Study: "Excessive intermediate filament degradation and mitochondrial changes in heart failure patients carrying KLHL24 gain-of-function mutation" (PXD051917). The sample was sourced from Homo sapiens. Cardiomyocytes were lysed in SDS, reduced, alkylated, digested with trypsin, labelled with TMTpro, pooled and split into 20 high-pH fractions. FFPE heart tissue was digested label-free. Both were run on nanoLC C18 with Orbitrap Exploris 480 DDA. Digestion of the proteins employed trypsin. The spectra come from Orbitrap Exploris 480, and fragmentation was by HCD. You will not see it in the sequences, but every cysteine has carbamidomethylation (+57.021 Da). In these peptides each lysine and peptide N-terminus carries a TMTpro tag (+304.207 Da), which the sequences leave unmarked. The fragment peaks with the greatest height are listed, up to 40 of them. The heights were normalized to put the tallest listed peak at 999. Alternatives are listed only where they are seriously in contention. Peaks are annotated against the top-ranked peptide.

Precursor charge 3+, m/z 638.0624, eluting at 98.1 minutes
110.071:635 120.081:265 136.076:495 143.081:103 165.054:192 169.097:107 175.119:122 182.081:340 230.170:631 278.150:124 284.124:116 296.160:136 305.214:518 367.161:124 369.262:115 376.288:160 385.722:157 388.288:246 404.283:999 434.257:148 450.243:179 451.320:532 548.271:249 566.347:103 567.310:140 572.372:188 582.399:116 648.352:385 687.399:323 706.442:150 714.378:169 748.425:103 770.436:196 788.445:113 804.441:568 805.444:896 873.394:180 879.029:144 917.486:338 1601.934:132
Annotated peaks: 120.081: immonium F, 136.076: immonium Y, 305.214: whole tag, 369.262: b1++, 451.320: y1, 566.347: y2
Possible sequences:
1) KVYSFLDK 0.90
PTMs: only the fixed ones
Chemical formula: C72[13C]21H149N13[15N]6O22
Share of listed intensity explained: 19%
Bond coverage: 3 of 7
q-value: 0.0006
Source protein: Nucleoporin NUP188 (NUP188, Q5SRE5)
Location: 463-470
Taxon: Homo sapiens